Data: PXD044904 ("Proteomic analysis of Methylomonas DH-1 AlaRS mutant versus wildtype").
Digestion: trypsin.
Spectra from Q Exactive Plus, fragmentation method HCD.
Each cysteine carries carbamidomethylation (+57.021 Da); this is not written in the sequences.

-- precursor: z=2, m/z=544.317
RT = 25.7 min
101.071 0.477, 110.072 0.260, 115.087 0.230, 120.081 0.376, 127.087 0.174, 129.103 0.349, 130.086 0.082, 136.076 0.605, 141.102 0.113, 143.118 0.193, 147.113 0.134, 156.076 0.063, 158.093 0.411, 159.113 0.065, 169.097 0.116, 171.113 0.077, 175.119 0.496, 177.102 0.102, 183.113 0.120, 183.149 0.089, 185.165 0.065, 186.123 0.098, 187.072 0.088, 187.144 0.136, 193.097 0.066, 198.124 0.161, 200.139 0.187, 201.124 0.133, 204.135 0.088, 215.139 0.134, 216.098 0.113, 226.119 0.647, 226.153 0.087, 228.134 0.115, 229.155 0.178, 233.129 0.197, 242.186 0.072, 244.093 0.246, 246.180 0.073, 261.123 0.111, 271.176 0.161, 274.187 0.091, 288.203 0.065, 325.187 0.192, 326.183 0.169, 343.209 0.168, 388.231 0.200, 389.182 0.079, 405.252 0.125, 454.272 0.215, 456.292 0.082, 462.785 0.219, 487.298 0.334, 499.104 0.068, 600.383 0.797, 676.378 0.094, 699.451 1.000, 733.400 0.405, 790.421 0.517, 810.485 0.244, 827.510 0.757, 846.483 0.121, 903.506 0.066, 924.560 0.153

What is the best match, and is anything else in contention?
YPQVLVNVR
Match confidence: high, 99%
Also possible: -

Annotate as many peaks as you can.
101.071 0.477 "immonium Q", 110.072 0.260 "unassigned", 115.087 0.230 "unassigned", 120.081 0.376 "unassigned", 127.087 0.174 "unassigned", 129.103 0.349 "unassigned", 130.086 0.082 "unassigned", 136.076 0.605 "immonium Y", 141.102 0.113 "unassigned", 143.118 0.193 "unassigned", 147.113 0.134 "unassigned", 156.076 0.063 "unassigned", 158.093 0.411 "y1-NH3", 159.113 0.065 "unassigned", 169.097 0.116 "unassigned", 171.113 0.077 "unassigned", 175.119 0.496 "y1", 177.102 0.102 "unassigned", 183.113 0.120 "unassigned", 183.149 0.089 "unassigned", 185.165 0.065 "unassigned", 186.123 0.098 "unassigned", 187.072 0.088 "unassigned", 187.144 0.136 "unassigned", 193.097 0.066 "unassigned", 198.124 0.161 "PQ-CO internal", 200.139 0.187 "QV-CO internal", 201.124 0.133 "unassigned", 204.135 0.088 "unassigned", 215.139 0.134 "unassigned", 216.098 0.113 "unassigned", 226.119 0.647 "PQ internal", 226.153 0.087 "unassigned", 228.134 0.115 "QV internal", 229.155 0.178 "unassigned", 233.129 0.197 "a2", 242.186 0.072 "unassigned", 244.093 0.246 "unassigned", 246.180 0.073 "unassigned", 261.123 0.111 "b2", 271.176 0.161 "unassigned", 274.187 0.091 "y2", 288.203 0.065 "unassigned", 325.187 0.192 "PQV internal", 326.183 0.169 "unassigned", 343.209 0.168 "unassigned", 388.231 0.200 "y3", 389.182 0.079 "b3", 405.252 0.125 "unassigned", 454.272 0.215 "y8-NH3 2+", 456.292 0.082 "unassigned", 462.785 0.219 "y8 2+", 487.298 0.334 "y4", 499.104 0.068 "unassigned", 600.383 0.797 "y5", 676.378 0.094 "unassigned", 699.451 1.000 "y6", 733.400 0.405 "unassigned", 790.421 0.517 "unassigned", 810.485 0.244 "y7-NH3", 827.510 0.757 "y7", 846.483 0.121 "unassigned", 903.506 0.066 "unassigned", 924.560 0.153 "y8"